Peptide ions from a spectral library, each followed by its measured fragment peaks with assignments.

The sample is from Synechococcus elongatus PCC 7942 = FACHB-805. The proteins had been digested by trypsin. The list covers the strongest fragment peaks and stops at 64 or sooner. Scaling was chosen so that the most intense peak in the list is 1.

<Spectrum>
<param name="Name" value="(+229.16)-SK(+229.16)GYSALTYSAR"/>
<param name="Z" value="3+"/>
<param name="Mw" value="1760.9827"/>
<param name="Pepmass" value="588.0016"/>
<productMz>110.072 112.087 120.081 136.076 155.126 158.093 159.998 173.150 175.119 188.160 191.115 200.139 212.597 212.604 229.130 230.171 237.124 245.181 247.197 248.181 258.166 273.176 273.212 302.428 317.203 329.239 345.197 366.244 376.276 378.203 380.696 402.219 429.341 430.324 433.780 447.777 455.270 455.305 468.266 471.260 473.331 475.345 477.295 487.308 491.293 512.815 515.304 526.810 569.356 581.998 583.353 597.299 624.873 633.877 766.916 795.435 802.938 803.436 804.439 868.454 1020.642 1021.579 1449.741 1453.751</productMz>
<int>0.12 0.06 0.05 0.12 0.04 0.06 0.08 0.07 0.34 0.06 0.06 0.05 0.05 0.44 0.05 1.00 0.04 0.12 0.20 0.97 0.04 0.05 0.05 0.05 0.05 0.04 0.20 0.04 0.12 0.07 0.05 0.07 0.04 0.65 0.08 0.04 0.54 0.11 0.10 0.07 0.46 0.05 0.04 0.05 0.11 0.06 0.09 0.11 0.04 0.04 0.11 0.06 0.09 0.20 0.07 0.05 0.14 0.30 0.43 0.05 0.12 0.13 0.04 0.10</int>
<assignment>"" "imm R-NH3" "" "imm Y" "" "y1-NH3" "" "" "y1" "" "" "" "" "" "y2-NH3" "cleaved tag" "" "" "" "" "" "" "" "" "b1" "" "" "b3²⁺" "" "" "" "" "" "" "" "b4²⁺" "" "" "" "" "" "" "" "" "b5²⁺" "" "" "b6²⁺" "" "prec-H2O³⁺" "b7²⁺" "y5" "b8-H2O²⁺" "b8²⁺" "" "" "" "" "" "y8" "" "" "" ""</assignment>
</Spectrum>
Estimated confidence: 0.99

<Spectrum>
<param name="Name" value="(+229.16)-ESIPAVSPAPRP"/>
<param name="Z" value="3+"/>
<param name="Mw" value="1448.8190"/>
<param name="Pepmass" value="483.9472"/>
<productMz>110.072 112.087 115.087 120.081 125.108 134.076 136.076 141.102 146.068 158.092 169.097 175.119 178.103 188.159 190.144 211.181 211.879 211.888 218.134 229.167 230.170 232.150 237.116 237.134 244.149 244.178 246.165 247.177 247.197 248.181 258.165 259.197 329.189 332.215 334.196 345.184 347.200 351.258 352.198 359.212 365.238 369.225 369.271 373.179 376.276 378.203 393.233 393.756 440.261 446.245 451.758 466.234 506.318 531.335 537.314 559.329 559.852 592.371 592.702 624.346 627.330 684.415 723.417 727.422</productMz>
<int>0.11 0.07 0.07 0.14 0.06 0.06 0.14 0.10 0.08 0.06 0.10 0.28 0.06 0.07 0.10 0.06 0.38 0.32 0.07 0.17 1.00 0.11 0.34 0.09 0.07 0.51 0.22 0.06 0.18 0.95 0.07 0.17 0.09 0.50 0.06 0.09 0.09 0.11 0.10 0.10 0.06 0.14 0.06 0.08 0.08 0.06 0.06 0.06 0.11 0.22 0.30 0.74 0.07 0.09 0.23 0.37 0.11 0.06 0.08 0.17 0.06 0.07 0.06 0.22</int>
<assignment>"" "imm R-NH3" "" "" "" "" "" "" "" "" "" "" "" "" "" "" "" "" "" "" "cleaved tag" "" "" "" "" "" "" "" "" "" "" "" "" "" "" "" "" "" "y3-NH3" "b1" "" "y3" "" "" "" "" "" "" "y4" "b2" "" "" "" "a3" "y5" "b3" "" "" "" "y6" "" "" "y7" "b5"</assignment>
</Spectrum>
Estimated confidence: 0.99

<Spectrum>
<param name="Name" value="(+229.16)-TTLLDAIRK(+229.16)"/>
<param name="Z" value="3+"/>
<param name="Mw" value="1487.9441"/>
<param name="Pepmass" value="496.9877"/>
<productMz>110.072 120.081 125.108 133.065 136.076 157.134 158.092 173.150 175.119 176.160 188.160 203.120 221.128 226.662 227.165 230.171 236.149 247.197 248.181 273.212 282.098 282.179 315.259 331.219 336.179 338.197 341.715 342.217 343.254 358.753 359.239 376.276 380.202 381.270 382.194 390.186 407.212 408.196 432.266 469.333 479.246 480.313 482.316 515.351 539.338 545.350 558.344 558.373 562.380 566.351 604.314 628.433 630.398 657.405 658.431 665.917 667.921 669.384 718.400 773.462 814.495 844.501 1172.695 1180.714</productMz>
<int>0.66 0.19 0.04 0.04 0.09 0.06 0.06 0.05 0.17 0.05 0.07 0.05 0.05 0.06 0.06 1.00 0.04 0.09 0.75 0.07 0.04 0.05 0.07 0.05 0.12 0.11 0.04 0.07 0.13 0.46 0.04 0.23 0.04 0.05 0.14 0.05 0.11 0.06 0.10 0.06 0.09 0.05 0.05 0.15 0.05 0.20 0.05 0.06 0.04 0.16 0.05 0.05 0.05 0.04 0.05 0.26 0.14 0.04 0.04 0.28 0.04 0.07 0.06 0.06</int>
<assignment>"" "" "" "" "" "" "" "" "" "" "" "" "" "" "" "cleaved tag" "" "" "" "" "" "" "" "b1" "" "" "" "" "" "y4²⁺" "" "y1" "" "" "" "" "" "" "b2" "" "" "" "" "y2-NH3" "" "b3" "" "" "" "" "" "y3-NH3" "" "" "b4" "" "" "" "" "b5" "y5-NH3" "b6" "" ""</assignment>
</Spectrum>
Estimated confidence: 0.99

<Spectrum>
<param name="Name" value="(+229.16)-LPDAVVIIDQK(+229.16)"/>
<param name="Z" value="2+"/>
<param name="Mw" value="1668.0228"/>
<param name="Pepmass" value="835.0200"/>
<productMz>110.072 120.081 133.043 136.076 155.082 158.093 159.092 173.150 175.119 175.156 176.160 186.153 188.160 213.087 229.167 230.170 248.181 256.129 267.109 284.124 315.260 343.254 355.198 358.229 376.276 383.193 432.225 449.182 457.297 482.262 487.307 504.335 555.334 570.381 595.346 619.362 623.315 626.371 641.419 697.447 720.420 725.439 732.446 752.357 764.377 770.461 824.508 845.530 883.545 889.417 937.593 938.594 942.501 944.598 1012.589 1105.492 1114.705 1115.708 1165.702 1166.706 1326.785 1327.788 1512.911 1514.920</productMz>
<int>0.16 0.08 0.04 0.07 0.03 0.03 0.08 0.06 0.17 0.03 0.05 0.04 0.05 0.04 0.02 1.00 0.22 0.02 0.02 0.11 0.30 0.41 0.05 0.05 0.12 0.11 0.03 0.03 0.07 0.09 0.05 0.30 0.16 0.08 0.04 0.10 0.05 0.07 0.08 0.03 0.04 0.10 0.09 0.04 0.03 0.14 0.08 0.08 0.05 0.05 0.04 0.04 0.06 0.06 0.03 0.08 0.04 0.04 0.02 0.04 0.09 0.16 0.03 0.04</int>
<assignment>"" "" "" "" "" "" "" "" "" "" "" "" "" "" "" "cleaved tag" "" "" "" "int(PDA)" "a1" "b1" "" "" "y1" "int(PDAV)" "" "" "" "int(PDAVV)" "y2-NH3" "y2" "b3" "" "int(PDAVVI)" "y3" "" "b4" "" "a5" "" "b5" "y4" "" "" "" "b6" "y5" "" "" "b7" "b7+i" "" "y6" "" "" "y8" "y8+i" "b9" "" "y10" "" "" ""</assignment>
</Spectrum>
Estimated confidence: 0.99

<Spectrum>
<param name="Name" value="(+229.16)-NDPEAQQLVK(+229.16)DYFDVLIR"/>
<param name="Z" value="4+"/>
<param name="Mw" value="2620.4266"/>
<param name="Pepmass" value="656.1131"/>
<productMz>110.072 120.081 136.076 146.092 156.120 175.119 183.076 185.165 197.128 199.181 200.103 227.103 230.170 239.114 240.098 248.181 257.124 271.176 278.650 288.203 311.135 343.172 344.213 376.276 378.690 386.260 387.254 401.287 430.250 459.240 473.292 500.356 543.334 556.293 572.360 615.383 685.335 685.442 699.403 728.378 748.937 756.372 762.451 773.399 796.478 805.479 856.436 860.997 869.508 884.431 898.449 916.517 925.026 925.516 997.519 1012.489 1040.541 1110.602 1153.604 1154.602 1156.615 1339.745 1452.822 1455.835</productMz>
<int>0.04 0.12 0.12 0.03 0.08 0.27 0.04 0.03 0.03 0.03 0.13 0.07 0.34 0.05 0.07 0.08 0.05 0.06 0.06 0.04 0.04 0.07 0.12 0.05 0.07 0.05 0.03 0.06 0.05 1.00 0.06 0.38 0.18 0.24 0.09 0.11 0.81 0.06 0.20 0.09 0.33 0.33 0.15 0.03 0.04 0.27 0.03 0.13 0.13 0.13 0.09 0.03 0.04 0.21 0.08 0.05 0.11 0.05 0.03 0.04 0.04 0.03 0.04 0.03</int>
<assignment>"" "imm F" "imm Y" "" "" "y1" "" "" "" "" "int(AQ)" "int(PE)" "cleaved tag" "" "" "" "int(QQ)" "y2-NH3" "" "y2" "" "" "b1" "" "" "" "" "y3" "" "b2" "int(K(+229.16)D)" "y4" "" "b3" "int(VK(+229.16)D)" "y5" "b4" "int(LVK(+229.16)D)" "y9²⁺" "a5" "y10²⁺" "b5" "y6" "" "y11-H2O²⁺" "y11²⁺" "a6" "y12-NH3²⁺" "y12²⁺" "b6" "" "" "y13-NH3²⁺" "y7" "" "b7" "y8" "" "" "" "" "" "" ""</assignment>
</Spectrum>
Estimated confidence: 0.99